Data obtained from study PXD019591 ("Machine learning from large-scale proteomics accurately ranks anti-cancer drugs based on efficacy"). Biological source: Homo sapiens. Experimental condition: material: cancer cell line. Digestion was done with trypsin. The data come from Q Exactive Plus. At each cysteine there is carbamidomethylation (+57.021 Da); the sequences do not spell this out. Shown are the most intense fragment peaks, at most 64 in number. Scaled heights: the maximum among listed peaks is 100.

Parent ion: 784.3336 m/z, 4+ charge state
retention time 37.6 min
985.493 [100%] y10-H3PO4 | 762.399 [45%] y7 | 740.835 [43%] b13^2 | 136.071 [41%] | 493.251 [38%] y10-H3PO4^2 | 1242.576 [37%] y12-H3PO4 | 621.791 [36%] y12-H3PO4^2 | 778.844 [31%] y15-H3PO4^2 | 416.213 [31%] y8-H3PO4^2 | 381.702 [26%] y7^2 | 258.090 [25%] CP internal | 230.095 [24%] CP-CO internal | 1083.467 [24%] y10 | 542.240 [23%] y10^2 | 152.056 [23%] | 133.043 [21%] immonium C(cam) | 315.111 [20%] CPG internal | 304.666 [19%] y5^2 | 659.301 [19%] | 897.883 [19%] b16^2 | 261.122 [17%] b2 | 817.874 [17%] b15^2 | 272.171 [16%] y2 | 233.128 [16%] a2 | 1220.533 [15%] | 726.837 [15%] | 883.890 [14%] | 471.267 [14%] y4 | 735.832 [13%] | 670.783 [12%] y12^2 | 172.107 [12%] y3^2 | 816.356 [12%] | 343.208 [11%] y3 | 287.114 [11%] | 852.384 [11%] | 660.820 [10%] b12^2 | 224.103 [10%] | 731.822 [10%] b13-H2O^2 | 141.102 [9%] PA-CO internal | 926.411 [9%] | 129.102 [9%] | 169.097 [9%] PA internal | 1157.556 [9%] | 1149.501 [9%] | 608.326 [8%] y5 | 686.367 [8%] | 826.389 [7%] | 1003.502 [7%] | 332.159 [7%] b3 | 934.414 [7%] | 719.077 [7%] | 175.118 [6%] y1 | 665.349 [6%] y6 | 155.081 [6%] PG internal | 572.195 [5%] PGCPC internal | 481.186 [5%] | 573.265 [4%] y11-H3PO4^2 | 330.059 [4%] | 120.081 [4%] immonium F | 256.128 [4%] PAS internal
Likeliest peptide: YPASQASRPQSFCPGCPCPGS(+79.97)PGHQAPR, very strong, 99%
Mods: phosphorylation on S21 | Formula: C128H193N42O43PS3 | Matched intensity: 74% | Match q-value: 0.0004 | Protein match: Transmembrane channel-like protein 8 (TMC8, Q8IU68) | Position in protein: 663-690 | Organism: Homo sapiens | Measured neutral mass: 3133.305 Da | Order taken from the database: Y1-P2, S4-F12, P14-G15, P17-C18, P19-S21